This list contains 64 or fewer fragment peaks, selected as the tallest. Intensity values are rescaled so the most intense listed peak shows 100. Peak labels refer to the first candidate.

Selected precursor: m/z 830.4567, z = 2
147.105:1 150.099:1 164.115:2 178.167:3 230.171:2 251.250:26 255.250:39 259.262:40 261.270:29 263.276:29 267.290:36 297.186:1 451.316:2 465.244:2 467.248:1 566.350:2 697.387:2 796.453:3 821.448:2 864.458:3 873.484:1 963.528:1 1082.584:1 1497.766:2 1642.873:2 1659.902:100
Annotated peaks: 451.316 y1, 566.350 y2, 697.387 y3, 796.453 y4, 1082.584 y7, 465.244 b1, 864.458 b5, 963.528 b6, 821.448 parent-H2O++, 1659.902 parent
First choice: (tmtpro)-C(cam)INATVMDK(tmtpro)
P(correct): 90%
Chemical formula: C58[13C]14H124N14[15N]4O21S2 | Calculated mass: 1658.8981 Da | Mass error: +0.5 ppm | Explained intensity: 35% | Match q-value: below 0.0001 | Order not shown by the fragments: N3-T5

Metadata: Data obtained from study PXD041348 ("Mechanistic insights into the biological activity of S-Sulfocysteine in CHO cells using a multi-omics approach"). The sample comes from Cricetulus griseus. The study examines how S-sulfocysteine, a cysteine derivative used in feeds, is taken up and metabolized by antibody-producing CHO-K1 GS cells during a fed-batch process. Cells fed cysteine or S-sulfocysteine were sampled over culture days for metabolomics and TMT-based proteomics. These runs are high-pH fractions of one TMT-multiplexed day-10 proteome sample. The sample: run type: fraction series; strain: CHO-K1 GS; material: cells; extract: tryptic peptides, high pH reversed-phase fraction; fraction: fraction 3. Proteolytic enzyme: trypsin. The instrument in this experiment was timsTOF Pro.